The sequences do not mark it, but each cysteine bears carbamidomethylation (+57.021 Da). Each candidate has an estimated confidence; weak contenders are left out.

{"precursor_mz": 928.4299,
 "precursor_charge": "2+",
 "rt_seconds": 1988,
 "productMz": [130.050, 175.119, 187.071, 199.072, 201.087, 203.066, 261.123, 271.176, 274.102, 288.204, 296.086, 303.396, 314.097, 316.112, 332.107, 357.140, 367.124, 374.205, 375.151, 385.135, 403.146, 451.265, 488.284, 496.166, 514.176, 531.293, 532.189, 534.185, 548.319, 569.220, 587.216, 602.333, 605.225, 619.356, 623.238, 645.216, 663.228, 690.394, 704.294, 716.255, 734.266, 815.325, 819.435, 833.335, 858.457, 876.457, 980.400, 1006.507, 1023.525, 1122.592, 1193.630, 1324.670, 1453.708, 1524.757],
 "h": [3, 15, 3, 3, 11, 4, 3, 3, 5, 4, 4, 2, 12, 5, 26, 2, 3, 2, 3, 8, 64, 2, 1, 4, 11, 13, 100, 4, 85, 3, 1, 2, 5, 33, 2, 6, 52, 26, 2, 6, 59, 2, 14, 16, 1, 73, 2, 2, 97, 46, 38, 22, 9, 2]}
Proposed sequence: S(fo)SDAEMAIFGEAAPYLR
Estimated confidence: 35%
Alternative assignments: SS(fo)DAEMAIFGEAAPYLR (35%); (fo)-SSDAEMAIFGEAAPYLR (15%); anything else (15%)
The peaks do not settle the modification site.
Taxon: Homo sapiens
Labelled peaks, assuming the first:
- y1, 175.119
- int. DA, 187.071
- int. AE, 201.087
- b2, 203.066
- int. PY, 261.123
- y2-NH3, 271.176
- int. SDA, 274.102
- y2, 288.204
- int. DAE, 316.112
- int. PYL, 374.205
- int. SDAE, 403.146
- y3, 451.265
- y4-NH3, 531.293
- y4, 548.319
- y5-NH3, 602.333
- y5, 619.356
- y6, 690.394
- b8-H2O, 815.325
- y7, 819.435
- b8, 833.335
- y8, 876.457
- b9, 980.400
- y9-NH3, 1006.507
- y9, 1023.525

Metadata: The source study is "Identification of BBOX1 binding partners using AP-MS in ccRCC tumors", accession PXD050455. Species of origin: Homo sapiens. Sample conditions: material: cell-derived xenograft tumor; extract: HA-agarose immunoprecipitate, tryptic digest. Proteins were proteolysed with trypsin. The mass spectrometer used was Q Exactive HF, with HCD as the fragmentation method.